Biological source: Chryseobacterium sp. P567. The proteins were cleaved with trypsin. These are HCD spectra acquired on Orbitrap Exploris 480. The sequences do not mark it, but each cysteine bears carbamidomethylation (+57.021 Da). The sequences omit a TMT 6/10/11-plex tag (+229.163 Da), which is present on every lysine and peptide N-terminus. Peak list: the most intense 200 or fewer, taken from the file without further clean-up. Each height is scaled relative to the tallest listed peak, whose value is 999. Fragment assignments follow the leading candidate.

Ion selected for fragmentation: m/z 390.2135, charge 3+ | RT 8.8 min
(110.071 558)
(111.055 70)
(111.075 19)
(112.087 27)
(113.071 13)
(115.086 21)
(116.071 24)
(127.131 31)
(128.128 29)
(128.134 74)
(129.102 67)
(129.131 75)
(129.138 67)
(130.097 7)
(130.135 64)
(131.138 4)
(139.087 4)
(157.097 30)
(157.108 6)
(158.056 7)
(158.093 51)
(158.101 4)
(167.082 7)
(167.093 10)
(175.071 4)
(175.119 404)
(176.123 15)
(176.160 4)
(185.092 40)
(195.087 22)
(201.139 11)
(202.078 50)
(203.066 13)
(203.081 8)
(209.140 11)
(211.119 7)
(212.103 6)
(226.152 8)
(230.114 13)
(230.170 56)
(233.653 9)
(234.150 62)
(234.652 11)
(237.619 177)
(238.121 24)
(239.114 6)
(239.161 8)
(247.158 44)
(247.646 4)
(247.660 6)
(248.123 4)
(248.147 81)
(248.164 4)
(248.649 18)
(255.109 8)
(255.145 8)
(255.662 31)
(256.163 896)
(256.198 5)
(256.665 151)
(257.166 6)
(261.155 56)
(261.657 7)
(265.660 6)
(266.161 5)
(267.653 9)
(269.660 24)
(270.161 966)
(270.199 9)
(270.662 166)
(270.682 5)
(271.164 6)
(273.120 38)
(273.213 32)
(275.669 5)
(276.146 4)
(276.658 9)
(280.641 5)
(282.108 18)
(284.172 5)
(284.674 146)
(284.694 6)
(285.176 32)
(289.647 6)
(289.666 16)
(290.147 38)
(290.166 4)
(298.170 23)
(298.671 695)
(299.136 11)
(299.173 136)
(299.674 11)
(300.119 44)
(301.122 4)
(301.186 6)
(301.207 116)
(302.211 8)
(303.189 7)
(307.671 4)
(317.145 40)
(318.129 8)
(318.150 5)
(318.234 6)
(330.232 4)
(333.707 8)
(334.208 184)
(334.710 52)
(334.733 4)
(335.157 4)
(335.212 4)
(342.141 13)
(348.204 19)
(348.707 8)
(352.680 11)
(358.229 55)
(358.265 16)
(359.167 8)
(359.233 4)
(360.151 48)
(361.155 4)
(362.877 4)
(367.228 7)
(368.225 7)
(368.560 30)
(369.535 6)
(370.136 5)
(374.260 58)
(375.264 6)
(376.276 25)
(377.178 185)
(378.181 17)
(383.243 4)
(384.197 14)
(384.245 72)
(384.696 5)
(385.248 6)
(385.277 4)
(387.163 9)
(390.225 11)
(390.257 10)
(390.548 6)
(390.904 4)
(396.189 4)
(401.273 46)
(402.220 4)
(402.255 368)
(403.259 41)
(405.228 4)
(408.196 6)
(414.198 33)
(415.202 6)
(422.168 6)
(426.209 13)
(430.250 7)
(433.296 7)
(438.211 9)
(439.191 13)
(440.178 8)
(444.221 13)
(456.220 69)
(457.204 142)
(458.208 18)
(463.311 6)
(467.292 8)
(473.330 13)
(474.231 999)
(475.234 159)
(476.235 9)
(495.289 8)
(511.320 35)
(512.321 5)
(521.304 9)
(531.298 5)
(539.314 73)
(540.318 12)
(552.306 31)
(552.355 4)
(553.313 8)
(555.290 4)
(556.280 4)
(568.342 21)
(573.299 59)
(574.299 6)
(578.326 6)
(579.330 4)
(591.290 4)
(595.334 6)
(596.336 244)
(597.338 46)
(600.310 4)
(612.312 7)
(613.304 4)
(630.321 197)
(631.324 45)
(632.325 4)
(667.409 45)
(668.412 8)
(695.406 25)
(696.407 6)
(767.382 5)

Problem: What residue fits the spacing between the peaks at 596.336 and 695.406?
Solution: The spacing comes out at 99.070. That corresponds to valine (V), residue mass 99.068.

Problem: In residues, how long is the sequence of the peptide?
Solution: 9 residues long.

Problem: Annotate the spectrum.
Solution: 175.12 y1, 290.15 y2, 377.18 y3, 474.23 y4, 237.62 y4²⁺, 573.30 y5, 630.32 y6, 767.38 y7, 384.20 y7²⁺, 301.21 b1, 402.26 b2, 539.31 b3, 270.16 b3²⁺, 596.34 b4, 298.67 b4²⁺, 695.41 b5, 348.20 b5²⁺, 157.11 y1-H2O, 158.09 y1-NH3, 273.12 y2-NH3, 359.17 y3-H2O, 360.15 y3-NH3, 456.22 y4-H2O, 457.20 y4-NH3, 555.29 y5-H2O, 612.31 y6-H2O, 384.25 b2-H2O, 521.30 b3-H2O, 261.16 b3-H2O²⁺, 578.33 b4-H2O, 289.67 b4-H2O²⁺, 273.21 a1, 374.26 a2, 511.32 a3, 568.34 a4, 667.41 a5, 129.10 internal GV-CO, 157.10 internal GV, 167.08 internal PS-H2O, 167.09 internal HG-CO, 175.07 internal SD-CO, 185.09 internal PS, 195.09 internal HG, 203.07 internal SD, 211.12 internal TH-CO, 239.11 internal TH, 282.11 internal PSD-H2O, 300.12 internal PSD, 110.07 imm H, 112.09 imm R-NH3, 230.17 whole tag, 127.13 tag reporter, 128.13 tag reporter, 128.13 tag reporter, 129.13 tag reporter, 129.14 tag reporter, 130.14 tag reporter, 131.14 tag reporter, 111.08 imm H isotope, 176.12 y1 isotope, 238.12 y4²⁺ isotope, 261.66 b3-H2O²⁺ isotope, 270.66 b3²⁺ isotope, 271.16 b3²⁺ 2nd isotope, 290.17 b4-H2O²⁺ isotope, 299.17 b4²⁺ isotope, 299.67 b4²⁺ 2nd isotope, 301.12 internal PSD isotope, 302.21 b1 isotope, 348.71 b5²⁺ isotope, 361.16 y3-NH3 isotope, 375.26 a2 isotope, 378.18 y3 isotope, 384.70 y7²⁺ isotope, 385.25 b2-H2O isotope, 403.26 b2 isotope, 458.21 y4-NH3 isotope, 475.23 y4 isotope, 476.24 y4 2nd isotope, 512.32 a3 isotope, 540.32 b3 isotope, 574.30 y5 isotope, 579.33 b4-H2O isotope, 597.34 b4 isotope, 631.32 y6 isotope, 632.33 y6 2nd isotope, 668.41 a5 isotope, 696.41 b5 isotope

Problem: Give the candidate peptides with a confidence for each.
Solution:
* ATHGVPSDR (0.99)

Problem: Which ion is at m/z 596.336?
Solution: The peak at m/z 596.336 is assigned to b4, which represents the first 4 residues (ATHG), charge 1+.